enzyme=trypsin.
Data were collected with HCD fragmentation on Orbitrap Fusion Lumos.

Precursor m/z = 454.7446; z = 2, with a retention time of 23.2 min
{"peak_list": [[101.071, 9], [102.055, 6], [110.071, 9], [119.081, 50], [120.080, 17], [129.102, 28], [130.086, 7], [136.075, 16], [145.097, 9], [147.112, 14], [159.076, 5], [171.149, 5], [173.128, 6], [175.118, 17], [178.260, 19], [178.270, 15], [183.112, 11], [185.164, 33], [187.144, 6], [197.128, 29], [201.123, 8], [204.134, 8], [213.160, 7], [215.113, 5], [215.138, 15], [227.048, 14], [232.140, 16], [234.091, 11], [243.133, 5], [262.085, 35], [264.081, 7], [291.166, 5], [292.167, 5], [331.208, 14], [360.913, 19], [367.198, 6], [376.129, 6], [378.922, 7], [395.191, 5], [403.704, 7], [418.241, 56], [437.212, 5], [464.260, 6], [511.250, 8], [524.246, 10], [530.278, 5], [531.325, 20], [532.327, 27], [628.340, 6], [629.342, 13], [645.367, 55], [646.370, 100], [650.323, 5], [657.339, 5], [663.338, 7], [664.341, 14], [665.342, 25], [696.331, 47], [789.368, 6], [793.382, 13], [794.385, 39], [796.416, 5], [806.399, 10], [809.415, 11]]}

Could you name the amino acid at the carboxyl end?
Lysine, written K.

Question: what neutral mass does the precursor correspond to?
In daltons, 907.475, from (m/z − 1.00728) × 2.

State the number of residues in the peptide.
9 residues in total.

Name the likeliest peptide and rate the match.
VLGQGSYGK
ID confidence: confident, 99%

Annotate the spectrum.
101.07 (imm. Q), 129.10 (y1-H2O), 130.09 (y1-NH3), 136.08 (imm. Y), 147.11 (y1), 185.16 (a2), 204.13 (y2), 213.16 (b2), 367.20 (y3), 511.25 (y5), 696.33 (y7), 809.42 (y8)
Apparently also in the isolation window: TC(+57.02)NISVGR, charge 2, m/z 453.73; its peaks: 175.12 (y1), 232.14 (y2), 262.09 (b2), 331.21 (y3), 376.13 (b3), 418.24 (y4), 531.33 (y5), 645.37 (y6)